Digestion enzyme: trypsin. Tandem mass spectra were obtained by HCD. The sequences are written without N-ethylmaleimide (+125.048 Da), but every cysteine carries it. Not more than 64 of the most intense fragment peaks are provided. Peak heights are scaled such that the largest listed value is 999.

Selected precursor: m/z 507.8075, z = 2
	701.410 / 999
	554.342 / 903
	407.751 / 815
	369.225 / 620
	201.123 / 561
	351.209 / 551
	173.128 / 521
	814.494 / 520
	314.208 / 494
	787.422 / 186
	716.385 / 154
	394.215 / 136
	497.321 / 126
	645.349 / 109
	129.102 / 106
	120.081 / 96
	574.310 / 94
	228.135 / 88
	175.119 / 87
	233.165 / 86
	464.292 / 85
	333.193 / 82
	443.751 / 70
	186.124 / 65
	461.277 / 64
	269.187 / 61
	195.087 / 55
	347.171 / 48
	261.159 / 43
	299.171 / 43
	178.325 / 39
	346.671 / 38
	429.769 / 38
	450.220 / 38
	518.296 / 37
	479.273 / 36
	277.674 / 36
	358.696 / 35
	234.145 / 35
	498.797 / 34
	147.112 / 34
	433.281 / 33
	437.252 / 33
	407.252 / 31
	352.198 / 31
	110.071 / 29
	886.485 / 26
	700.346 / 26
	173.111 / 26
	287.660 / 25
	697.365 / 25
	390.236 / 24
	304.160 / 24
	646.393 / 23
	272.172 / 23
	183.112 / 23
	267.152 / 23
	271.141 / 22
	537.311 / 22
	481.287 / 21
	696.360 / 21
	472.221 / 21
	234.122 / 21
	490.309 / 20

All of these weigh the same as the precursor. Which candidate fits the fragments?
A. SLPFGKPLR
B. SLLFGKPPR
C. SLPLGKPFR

B
Matching the b and y ions to the spectrum gives 5 for A, 16 for B and 5 for C.

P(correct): 0.99
Peak annotations:
- 120.081: imm(F)
- 173.128: a2
- 175.119: y1
- 183.112: b2-H2O
- 186.124: int GK
- 201.123: b2
- 233.165: int LF-CO
- 261.159: int LF
- 272.172: y2
- 277.674: y5++
- 314.208: b3
- 333.193: int FGK
- 351.209: y6++
- 352.198: y3-NH3
- 369.225: y3
- 407.751: y7++
- 433.281: a4
- 461.277: b4
- 464.292: y8++
- 497.321: y4
- 518.296: b5
- 537.311: y5-NH3
- 554.342: y5
- 646.393: b6
- 701.410: y6
- 814.494: y7